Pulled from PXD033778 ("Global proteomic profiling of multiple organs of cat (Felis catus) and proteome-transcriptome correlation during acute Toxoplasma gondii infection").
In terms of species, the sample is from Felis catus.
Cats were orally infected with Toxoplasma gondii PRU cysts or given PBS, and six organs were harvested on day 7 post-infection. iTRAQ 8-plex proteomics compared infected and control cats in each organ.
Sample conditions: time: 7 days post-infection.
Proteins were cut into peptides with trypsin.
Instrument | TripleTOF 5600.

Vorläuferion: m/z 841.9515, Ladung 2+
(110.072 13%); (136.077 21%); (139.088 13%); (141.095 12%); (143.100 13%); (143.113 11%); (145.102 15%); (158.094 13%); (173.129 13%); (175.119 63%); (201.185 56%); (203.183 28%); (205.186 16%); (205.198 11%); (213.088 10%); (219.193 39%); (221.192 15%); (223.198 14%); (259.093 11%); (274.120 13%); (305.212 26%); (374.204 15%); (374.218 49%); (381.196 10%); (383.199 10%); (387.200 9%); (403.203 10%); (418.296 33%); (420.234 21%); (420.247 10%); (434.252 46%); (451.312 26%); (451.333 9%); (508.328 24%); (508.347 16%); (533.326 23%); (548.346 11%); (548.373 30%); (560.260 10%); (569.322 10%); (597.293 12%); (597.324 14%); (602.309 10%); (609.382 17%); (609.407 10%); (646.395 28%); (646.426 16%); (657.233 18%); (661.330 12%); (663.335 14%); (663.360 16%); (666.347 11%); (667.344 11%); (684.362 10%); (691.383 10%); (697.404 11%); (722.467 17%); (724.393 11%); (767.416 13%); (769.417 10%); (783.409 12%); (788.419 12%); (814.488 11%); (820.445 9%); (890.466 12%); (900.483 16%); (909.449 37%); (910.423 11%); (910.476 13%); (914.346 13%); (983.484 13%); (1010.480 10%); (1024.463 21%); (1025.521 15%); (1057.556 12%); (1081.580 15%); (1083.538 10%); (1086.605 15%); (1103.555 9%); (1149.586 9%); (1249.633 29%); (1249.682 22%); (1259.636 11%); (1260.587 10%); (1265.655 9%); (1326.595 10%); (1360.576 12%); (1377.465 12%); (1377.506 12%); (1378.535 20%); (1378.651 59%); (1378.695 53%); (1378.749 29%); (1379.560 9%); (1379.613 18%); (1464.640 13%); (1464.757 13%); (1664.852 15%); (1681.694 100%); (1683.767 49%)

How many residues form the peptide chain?
12 residues in total.

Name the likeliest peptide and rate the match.
(+304.21)-EYSVLNAIDQAR, very high

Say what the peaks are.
[(175.12, "y1"), (374.22, "y3"), (434.25, "b1"), (1249.63, "y11"), (305.21, "whole tag"), (136.08, "immonium Y"), (900.48, "y8"), (1081.58, "b7"), (1086.61, "y10"), (597.32, "b2"), (158.09, "y1-NH3"), (783.41, "b4"), (666.35, "b3-H2O"), (569.32, "a2"), (684.36, "b3")]

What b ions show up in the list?
b1, b2, b3, b4 and b7.

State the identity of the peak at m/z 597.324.
Ion b2 is the peak at m/z 597.324: the first 2 residues (EY), charge 1+.

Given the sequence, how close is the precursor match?
A theoretical m/z of 841.9544 puts the error at -3.4 ppm.